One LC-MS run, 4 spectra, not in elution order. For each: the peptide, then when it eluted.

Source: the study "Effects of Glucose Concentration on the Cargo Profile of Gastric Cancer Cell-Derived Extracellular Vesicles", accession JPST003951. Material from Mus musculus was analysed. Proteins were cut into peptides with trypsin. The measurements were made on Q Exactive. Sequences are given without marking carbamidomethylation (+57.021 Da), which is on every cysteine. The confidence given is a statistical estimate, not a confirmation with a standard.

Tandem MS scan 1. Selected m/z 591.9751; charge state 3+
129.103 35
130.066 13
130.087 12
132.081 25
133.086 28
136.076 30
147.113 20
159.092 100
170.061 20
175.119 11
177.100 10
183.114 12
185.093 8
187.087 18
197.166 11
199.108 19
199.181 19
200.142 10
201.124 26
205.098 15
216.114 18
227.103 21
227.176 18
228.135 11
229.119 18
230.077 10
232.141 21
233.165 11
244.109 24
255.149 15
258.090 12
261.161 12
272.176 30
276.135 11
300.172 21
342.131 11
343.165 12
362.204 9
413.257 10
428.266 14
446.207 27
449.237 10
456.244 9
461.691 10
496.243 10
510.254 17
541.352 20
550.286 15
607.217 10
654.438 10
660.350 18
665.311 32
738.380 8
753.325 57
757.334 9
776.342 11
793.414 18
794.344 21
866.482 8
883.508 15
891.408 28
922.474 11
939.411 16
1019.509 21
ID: KWLLLNDPEDTSSGAK
Posterior probability: 99%
Other contenders: none close
Interpreted peaks: 147.113: y1, 362.204: y4, 449.237: y5, 550.286: y6, 665.311: y7, 891.408: y9, 446.207: y9++, 428.266: b3, 541.352: b4, 654.438: b5, 883.508: b7, 129.103: y1-H2O, 130.087: y1-NH3, 200.142: y2-H2O, 201.124: y2-NH3, 216.114: y5-H2O++, 776.342: y8-H2O, 866.482: b7-NH3, 342.131: DPE internal, 413.257: WLL internal, 456.244: LLND internal, 159.092: imm W
RT: 38.7 min

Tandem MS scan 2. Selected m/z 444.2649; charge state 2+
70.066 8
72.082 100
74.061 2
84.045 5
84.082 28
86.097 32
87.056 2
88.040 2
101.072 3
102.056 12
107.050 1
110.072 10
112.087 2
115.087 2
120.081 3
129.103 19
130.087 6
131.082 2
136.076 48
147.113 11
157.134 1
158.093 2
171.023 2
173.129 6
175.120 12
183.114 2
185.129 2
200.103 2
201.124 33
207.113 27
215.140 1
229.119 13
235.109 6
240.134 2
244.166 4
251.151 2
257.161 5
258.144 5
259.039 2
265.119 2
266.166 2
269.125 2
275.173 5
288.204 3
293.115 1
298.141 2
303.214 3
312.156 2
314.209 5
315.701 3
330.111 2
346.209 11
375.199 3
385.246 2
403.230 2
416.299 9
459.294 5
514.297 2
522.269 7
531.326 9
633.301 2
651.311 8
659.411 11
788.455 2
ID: VESLIAQK
Posterior probability: 99%
Other contenders: none close
Interpreted peaks: 147.113: y1, 275.173: y2, 346.209: y3, 459.294: y4, 659.411: y6, 788.455: y7, 229.119: b2, 129.103: y1-H2O, 130.087: y1-NH3, 257.161: y2-H2O, 258.144: y2-NH3, 298.141: b3-H2O, 201.124: a2, 157.134: IA-CO internal, 185.129: IA internal, 200.103: AQ internal, 314.209: SLI internal, 385.246: SLIA internal, 72.082: imm V, 84.045: imm E-H2O, 84.082: imm K-NH3, 86.097: imm L/I, 101.072: imm Q, 102.056: imm E
RT: 15.1 min

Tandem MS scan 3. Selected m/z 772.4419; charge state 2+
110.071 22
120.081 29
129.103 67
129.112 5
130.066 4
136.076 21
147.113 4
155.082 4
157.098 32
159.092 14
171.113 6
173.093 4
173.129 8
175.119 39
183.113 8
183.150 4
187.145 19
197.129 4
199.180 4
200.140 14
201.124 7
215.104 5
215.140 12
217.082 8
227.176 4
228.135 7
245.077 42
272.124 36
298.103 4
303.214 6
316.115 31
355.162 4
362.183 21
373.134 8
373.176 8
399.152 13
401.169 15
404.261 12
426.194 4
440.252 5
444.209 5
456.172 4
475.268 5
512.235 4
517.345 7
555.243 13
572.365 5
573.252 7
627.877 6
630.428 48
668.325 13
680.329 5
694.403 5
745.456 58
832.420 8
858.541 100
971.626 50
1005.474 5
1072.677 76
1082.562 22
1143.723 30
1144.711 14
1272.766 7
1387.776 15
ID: GVDEATIIDILTKR
Posterior probability: 99%
Other contenders: none close
Interpreted peaks: 175.119: y1, 303.214: y2, 404.261: y3, 517.345: y4, 630.428: y5, 745.456: y6, 858.541: y7, 971.626: y8, 1072.677: y9, 1143.723: y10, 572.365: y10++, 1272.766: y11, 1387.776: y12, 694.403: y12++, 157.098: b2, 272.124: b3, 401.169: b4, 573.252: b6, 627.877: y11-H2O++, 555.243: b6-H2O, 668.325: b7-H2O, 129.103: a2, 155.082: AT-H2O internal, 173.093: AT internal, 187.145: TI-CO internal, 197.129: TI-H2O internal, 199.180: II-CO internal, 215.104: VD internal, 215.140: TI internal, 217.082: DE-CO internal, 227.176: II internal, 245.077: DE internal, 298.103: DEA-H2O internal, 316.115: DEA internal
RT: 57.9 min

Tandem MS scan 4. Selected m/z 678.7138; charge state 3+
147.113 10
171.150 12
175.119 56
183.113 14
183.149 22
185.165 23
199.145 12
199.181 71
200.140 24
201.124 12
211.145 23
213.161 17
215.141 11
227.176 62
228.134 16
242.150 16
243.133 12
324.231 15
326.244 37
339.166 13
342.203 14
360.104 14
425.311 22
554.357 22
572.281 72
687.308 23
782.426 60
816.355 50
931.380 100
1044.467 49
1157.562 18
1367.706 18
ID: ILVVIEPLLIDEDYYAR
Posterior probability: 99%
Other contenders: none close
Interpreted peaks: 175.119: y1, 572.281: y4, 687.308: y5, 816.355: y6, 931.380: y7, 1044.467: y8, 1157.562: y9, 1367.706: y11, 227.176: b2, 326.244: b3, 425.311: b4, 199.181: a2, 171.150: VV-CO internal, 183.149: PL-CO internal, 185.165: LV-CO internal, 199.145: VV internal, 211.145: PL internal, 213.161: LV internal, 215.141: IE-CO internal, 243.133: IE internal, 324.231: PLL internal, 342.203: VIE internal, 360.104: DED internal
RT: 72.2 min